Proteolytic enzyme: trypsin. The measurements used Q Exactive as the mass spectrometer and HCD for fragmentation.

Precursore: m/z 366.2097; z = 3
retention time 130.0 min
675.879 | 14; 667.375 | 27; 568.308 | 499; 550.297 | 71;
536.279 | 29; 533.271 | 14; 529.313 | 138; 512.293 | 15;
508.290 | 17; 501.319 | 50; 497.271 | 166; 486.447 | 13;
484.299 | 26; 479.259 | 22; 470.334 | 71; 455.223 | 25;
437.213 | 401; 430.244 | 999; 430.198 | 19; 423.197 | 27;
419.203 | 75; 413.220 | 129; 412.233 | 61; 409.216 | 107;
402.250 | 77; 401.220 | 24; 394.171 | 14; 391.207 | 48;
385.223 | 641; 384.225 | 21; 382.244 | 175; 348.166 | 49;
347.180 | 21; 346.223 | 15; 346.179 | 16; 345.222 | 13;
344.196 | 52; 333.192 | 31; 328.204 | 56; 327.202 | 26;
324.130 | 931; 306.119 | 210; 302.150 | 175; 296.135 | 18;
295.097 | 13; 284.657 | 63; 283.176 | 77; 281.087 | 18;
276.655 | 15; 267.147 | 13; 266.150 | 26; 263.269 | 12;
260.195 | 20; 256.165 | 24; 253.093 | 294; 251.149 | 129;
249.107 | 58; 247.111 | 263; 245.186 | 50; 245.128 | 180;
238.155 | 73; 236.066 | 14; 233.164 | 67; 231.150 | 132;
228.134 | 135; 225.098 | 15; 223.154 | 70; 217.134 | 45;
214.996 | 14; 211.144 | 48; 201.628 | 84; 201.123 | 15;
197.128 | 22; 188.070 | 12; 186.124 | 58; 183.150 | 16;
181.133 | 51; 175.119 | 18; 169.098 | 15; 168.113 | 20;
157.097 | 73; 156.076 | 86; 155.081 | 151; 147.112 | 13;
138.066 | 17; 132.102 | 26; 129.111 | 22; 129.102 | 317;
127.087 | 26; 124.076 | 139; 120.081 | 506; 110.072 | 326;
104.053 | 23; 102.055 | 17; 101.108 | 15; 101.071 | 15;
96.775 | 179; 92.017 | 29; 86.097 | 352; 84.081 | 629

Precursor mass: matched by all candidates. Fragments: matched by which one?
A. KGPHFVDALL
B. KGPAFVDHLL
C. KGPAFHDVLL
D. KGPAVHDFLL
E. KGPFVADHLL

E
Matched b and y ions: 5 for A, 7 for B, 5 for C, 4 for D and 11 for E.

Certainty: 0.99
Matched peaks: 132.102: y1 +L | 245.186: y2 +L | 382.244: y3 +H | 497.271: y4 +D | 568.308: y5 +A | 284.657: y5 2+ | 667.375: y6 +V | 186.124: b2 +KG | 283.176: b3 +P | 430.244: b4 +F | 529.313: b5 +V | 479.259: y4-H2O | 550.297: y5-H2O | 168.113: b2-H2O | 169.098: b2-NH3 | 266.150: b3-NH3 | 412.233: b4-H2O | 413.220: b4-NH3 | 101.108: a1 | 402.250: a4 | 501.319: a5 | 302.150: int GPF | 324.130: int ADH | 344.196: int PFV | 401.220: int GPFV | 423.197: int VADH | 437.213: int ADHL | 84.081: immonium K-NH3 | 86.097: immonium L/I | 110.072: immonium H | 120.081: immonium F